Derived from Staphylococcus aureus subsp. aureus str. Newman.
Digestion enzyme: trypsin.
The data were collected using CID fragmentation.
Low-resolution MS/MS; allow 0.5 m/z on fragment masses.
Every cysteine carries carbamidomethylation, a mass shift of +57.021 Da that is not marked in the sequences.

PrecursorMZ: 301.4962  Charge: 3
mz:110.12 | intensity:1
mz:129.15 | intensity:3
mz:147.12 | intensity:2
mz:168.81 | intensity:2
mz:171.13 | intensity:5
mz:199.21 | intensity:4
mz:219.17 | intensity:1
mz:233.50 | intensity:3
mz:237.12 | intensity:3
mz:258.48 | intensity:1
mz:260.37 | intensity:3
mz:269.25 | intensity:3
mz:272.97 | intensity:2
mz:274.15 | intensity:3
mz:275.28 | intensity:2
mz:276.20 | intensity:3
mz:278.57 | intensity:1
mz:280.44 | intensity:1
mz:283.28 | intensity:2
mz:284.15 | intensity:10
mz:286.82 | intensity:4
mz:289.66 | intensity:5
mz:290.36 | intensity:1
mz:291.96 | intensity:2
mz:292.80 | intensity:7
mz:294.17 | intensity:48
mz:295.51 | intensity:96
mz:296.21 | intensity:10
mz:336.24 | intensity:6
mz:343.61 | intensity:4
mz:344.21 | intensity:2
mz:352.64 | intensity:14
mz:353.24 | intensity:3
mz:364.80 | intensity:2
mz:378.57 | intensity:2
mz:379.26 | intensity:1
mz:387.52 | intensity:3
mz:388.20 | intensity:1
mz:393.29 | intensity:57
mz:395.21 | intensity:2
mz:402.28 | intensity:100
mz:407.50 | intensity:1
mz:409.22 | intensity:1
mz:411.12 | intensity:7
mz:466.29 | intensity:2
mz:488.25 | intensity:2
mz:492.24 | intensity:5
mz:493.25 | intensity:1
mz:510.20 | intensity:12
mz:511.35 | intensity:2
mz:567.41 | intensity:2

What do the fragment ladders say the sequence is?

Given a precursor m/z of 301.4962 and a charge of 3+, the neutral mass equals 901.467 Da.

y series, read from the C-terminus, starting from water plus a proton (19.018):
y1 147.12: +128.10 = K/Q
y2 294.17: +147.05 = F
y(n) 567.41: +273.24 = a gap that fits C(+57.02) + L/I, or S + W (order open)
End of the y ladder to MH+: 335.06 = an open gap

b series, N-terminal end first, starting from the mass of a proton (1.007):
b2 199.21: +198.20 = a gap that fits P + T, or V + V (order open)
b3 336.24: +137.03 = H

So far the sequence reads {198.20}H{273.24}F(K/Q), with masses in place of the unread parts.

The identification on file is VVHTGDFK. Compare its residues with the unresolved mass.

- VV: calculated 198.137, observed 198.20
- TGD: calculated 273.096, observed 273.24
Peptide mass: 901.466 Da (calculated).

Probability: 99%
Peak labels:
147.12 y1 +K
294.17 y2 +F
567.41 y5 +TGD
284.15 y5^2
352.64 y6^2 +H
402.28 y7^2 +V
199.21 b2 +VV
336.24 b3 +H
129.15 y1-H2O
393.29 y7-H2O^2
171.13 a2
295.51 precursor-H2O^3